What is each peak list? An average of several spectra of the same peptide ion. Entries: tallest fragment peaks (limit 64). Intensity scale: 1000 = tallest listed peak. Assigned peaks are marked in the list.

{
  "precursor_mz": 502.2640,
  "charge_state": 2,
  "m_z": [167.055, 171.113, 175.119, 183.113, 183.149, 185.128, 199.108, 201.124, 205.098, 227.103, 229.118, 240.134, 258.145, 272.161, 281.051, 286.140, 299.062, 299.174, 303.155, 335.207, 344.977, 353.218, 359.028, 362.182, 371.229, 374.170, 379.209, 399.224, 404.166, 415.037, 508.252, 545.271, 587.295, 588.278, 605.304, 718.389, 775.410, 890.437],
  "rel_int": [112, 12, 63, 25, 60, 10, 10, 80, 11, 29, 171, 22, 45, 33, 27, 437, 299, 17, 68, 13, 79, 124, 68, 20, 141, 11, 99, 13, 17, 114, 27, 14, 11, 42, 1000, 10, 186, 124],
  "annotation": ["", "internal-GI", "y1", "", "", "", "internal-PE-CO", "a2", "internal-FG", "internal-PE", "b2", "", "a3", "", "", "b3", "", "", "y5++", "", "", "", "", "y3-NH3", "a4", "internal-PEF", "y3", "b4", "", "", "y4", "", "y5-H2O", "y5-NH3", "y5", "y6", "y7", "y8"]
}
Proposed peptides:
1. IDGIPEFGR, 0.99
Chemical formula: C45H70N12O14 | Calculated monoisotopic mass: 1002.5134 Da | Explained intensity: 72% | Bonds covered: 7 of 8 | Protein's organism: Escherichia coli

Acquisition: The sample was sourced from Escherichia coli. Tandem mass spectra were obtained by HCD.